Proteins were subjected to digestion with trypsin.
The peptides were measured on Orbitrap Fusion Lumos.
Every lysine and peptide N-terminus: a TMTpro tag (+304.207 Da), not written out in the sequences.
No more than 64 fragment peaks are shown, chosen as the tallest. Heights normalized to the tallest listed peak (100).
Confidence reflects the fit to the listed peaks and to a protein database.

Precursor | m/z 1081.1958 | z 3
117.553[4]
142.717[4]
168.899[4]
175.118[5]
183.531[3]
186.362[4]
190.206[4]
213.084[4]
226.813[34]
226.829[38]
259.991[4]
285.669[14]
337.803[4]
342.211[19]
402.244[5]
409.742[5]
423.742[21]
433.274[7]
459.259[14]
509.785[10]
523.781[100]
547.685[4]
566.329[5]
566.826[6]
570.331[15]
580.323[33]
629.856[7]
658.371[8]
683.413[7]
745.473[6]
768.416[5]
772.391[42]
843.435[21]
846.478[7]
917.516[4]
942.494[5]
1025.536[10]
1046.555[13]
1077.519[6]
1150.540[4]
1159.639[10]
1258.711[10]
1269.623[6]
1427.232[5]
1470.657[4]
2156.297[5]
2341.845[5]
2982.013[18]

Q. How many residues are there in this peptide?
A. Residue count: 30.

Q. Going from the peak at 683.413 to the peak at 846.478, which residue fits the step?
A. Delta = 163.065; match: tyrosine (Y) (residue mass 163.063).

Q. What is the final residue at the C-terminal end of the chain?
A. Arginine (R).

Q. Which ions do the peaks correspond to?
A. 175.118: y1 +R; 402.244: y4 +GAV; 772.391: y8; 843.435: y9 +A; 942.494: y10 +V; 433.274: b2 +GA; 570.331: b3 +H; 285.669: b3²⁺; 683.413: b4 +I; 342.211: b4²⁺; 846.478: b5 +Y; 423.742: b5²⁺; 917.516: b6 +A; 459.259: b6²⁺; 1046.555: b7 +E; 523.781: b7²⁺; 1159.639: b8 +I; 580.323: b8²⁺; 1258.711: b9 +V; 629.856: b9²⁺; 658.371: b10²⁺ +G; 768.416: b12²⁺ +YG; 1150.540: b20²⁺; 1025.536: y11-CH4SO

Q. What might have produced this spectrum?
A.
* GAHIYAEIVGYGATSDGADM[Oxidation]VAPSGEGAVR [confident]

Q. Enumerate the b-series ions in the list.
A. b2, b3, b4, b5, b6, b7, b8, b9, b10, b12 and b20.

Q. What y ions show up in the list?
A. y1, y4, y8, y9 and y10.

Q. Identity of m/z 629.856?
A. Identity of m/z 629.856: b9²⁺ - the first 9 residues (GAHIYAEIV), charge 2+.

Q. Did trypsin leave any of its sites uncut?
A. The peptide contains none.